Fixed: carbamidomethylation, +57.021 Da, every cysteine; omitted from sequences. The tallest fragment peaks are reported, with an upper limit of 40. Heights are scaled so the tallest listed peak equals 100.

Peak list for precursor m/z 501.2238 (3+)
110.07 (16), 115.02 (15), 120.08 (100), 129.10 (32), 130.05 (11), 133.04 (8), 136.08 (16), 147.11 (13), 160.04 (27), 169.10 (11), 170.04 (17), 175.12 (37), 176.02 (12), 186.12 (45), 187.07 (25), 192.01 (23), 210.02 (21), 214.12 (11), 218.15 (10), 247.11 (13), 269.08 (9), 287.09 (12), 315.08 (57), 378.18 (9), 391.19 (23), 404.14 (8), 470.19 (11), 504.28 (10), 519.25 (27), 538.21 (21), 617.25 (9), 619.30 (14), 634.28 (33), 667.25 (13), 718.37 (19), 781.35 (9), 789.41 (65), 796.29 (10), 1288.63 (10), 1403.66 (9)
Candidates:
- QDKDFSFDQSER, 0.90
Molecular formula: C63H92N18O25
Theoretical neutral mass: 1500.6481 Da
Precursor error: +1.0 ppm
Precursor neutral mass: 1500.650 Da
Peak labels:
* 120.08 = imm F
* 175.12 = y1
* 391.19 = y3
* 470.19 = b4-NH3
* 519.25 = y4
* 617.25 = b5-NH3
* 634.28 = b5
* 781.35 = y6

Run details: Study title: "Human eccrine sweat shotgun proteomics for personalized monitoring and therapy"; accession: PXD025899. The sample under study is from Homo sapiens. Sample details: material: eccrine sweat; clinical group: healthy. Enzyme: trypsin. The data come from Q Exactive Plus. Peaks come from MaxQuant's processed lists, in which most multiply charged fragments are given as 1+.